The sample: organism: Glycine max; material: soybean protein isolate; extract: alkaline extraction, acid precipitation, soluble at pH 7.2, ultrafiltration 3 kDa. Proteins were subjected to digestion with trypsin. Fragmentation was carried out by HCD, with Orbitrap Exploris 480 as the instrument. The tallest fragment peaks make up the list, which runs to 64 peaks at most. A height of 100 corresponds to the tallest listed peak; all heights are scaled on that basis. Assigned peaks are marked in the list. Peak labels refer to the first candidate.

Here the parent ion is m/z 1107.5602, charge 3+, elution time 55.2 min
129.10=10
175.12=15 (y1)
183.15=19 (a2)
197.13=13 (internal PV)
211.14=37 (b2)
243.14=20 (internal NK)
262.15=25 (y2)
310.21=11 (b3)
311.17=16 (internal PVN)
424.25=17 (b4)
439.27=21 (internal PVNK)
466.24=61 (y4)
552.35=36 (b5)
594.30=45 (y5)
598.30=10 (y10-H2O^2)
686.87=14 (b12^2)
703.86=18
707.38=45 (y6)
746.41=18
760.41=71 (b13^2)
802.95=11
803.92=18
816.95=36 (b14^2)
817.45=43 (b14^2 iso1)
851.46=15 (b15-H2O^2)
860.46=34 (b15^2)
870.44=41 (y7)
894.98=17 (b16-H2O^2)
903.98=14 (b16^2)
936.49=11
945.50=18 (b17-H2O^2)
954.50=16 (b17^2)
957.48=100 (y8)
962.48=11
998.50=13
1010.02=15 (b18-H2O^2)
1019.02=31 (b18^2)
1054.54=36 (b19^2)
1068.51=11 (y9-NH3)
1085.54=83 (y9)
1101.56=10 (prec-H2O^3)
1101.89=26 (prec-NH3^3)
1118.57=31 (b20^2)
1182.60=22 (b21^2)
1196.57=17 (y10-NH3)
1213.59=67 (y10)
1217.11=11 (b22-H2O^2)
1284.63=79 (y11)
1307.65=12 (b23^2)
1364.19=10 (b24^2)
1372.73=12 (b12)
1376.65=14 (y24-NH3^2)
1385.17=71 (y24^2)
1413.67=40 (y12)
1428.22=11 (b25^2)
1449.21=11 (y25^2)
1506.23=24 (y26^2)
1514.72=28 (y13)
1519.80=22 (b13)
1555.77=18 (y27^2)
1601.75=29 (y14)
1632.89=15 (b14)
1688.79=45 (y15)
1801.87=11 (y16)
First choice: IPVNKPGRFESFFLSSTEAQQSYLQGFSR - 99%
Formula: C151H226N40O45
Calculated monoisotopic mass: 3319.6626 Da
Error: -1.1 ppm
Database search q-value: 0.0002
Observed mass: 3319.659 Da
Specificity: one end was not made by the enzyme